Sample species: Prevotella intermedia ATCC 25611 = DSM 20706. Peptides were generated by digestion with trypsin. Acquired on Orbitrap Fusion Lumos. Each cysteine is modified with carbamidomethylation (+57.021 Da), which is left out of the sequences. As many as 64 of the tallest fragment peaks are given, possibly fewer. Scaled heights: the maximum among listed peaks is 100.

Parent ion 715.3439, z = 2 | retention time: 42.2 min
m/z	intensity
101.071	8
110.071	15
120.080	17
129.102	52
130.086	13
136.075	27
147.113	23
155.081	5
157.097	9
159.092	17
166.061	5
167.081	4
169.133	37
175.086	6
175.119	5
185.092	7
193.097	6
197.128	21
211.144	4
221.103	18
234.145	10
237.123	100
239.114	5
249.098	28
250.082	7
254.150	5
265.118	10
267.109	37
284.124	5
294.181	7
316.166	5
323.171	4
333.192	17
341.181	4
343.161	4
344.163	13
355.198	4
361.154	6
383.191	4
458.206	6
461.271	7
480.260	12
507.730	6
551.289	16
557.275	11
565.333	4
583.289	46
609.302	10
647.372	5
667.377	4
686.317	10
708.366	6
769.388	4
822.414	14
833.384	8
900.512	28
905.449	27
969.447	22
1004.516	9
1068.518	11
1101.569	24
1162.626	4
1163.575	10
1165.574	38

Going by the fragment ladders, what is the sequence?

The precursor ion at m/z 715.3439 carries charge 2+, so its neutral mass is 1428.673 Da.

The y-ion series, read from the C-terminus, with a start of 19.018 (water plus a proton):
y1 147.113: +128.095 = K
y2 333.192: +186.079 = W
y3 480.260: +147.068 = F
y4 609.302: +129.042 = E
y5 708.366: +99.064 = V
y6 822.414: +114.048 = N
y7 969.447: +147.033 = M(+15.99)
y8 1068.518: +99.071 = V
y9 1165.574: +97.056 = P
Between the last y ion and the whole peptide (MH+): 264.11 = a mass that would fit T + Y

Partial sequence: [gap 264.11]PVM[+15.9949]NVEFWK.

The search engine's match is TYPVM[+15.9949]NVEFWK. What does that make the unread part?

The gap of 264.11 is TY, calculated 264.111.
The whole peptide comes to 1428.675 Da, against 1428.673 measured.

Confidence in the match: confident, 99%
What each peak is:
F immonium	120.080
y1-H2O	129.102
y1-NH3	130.086
Y immonium	136.075
y1	147.113
W immonium	159.092
int(PV-CO)	169.133
int(PV)	197.128
a2	237.123
b2	265.118
y2-NH3	316.166
y2	333.192
int(NVE)	343.161
b3-H2O	344.163
int(VM[+15.9949]N)	361.154
int(PVM[+15.9949]N)	458.206
y3	480.260
y9-CH4SO(2+)	551.289
int(PVM[+15.9949]NV)	557.275
y9(2+)	583.289
y4	609.302
int(PVM[+15.9949]NVE)	686.317
y5	708.366
y6	822.414
y7-CH4SO	905.449
y7	969.447
y8-CH4SO	1004.516
y8	1068.518
y9-CH4SO	1101.569
y9	1165.574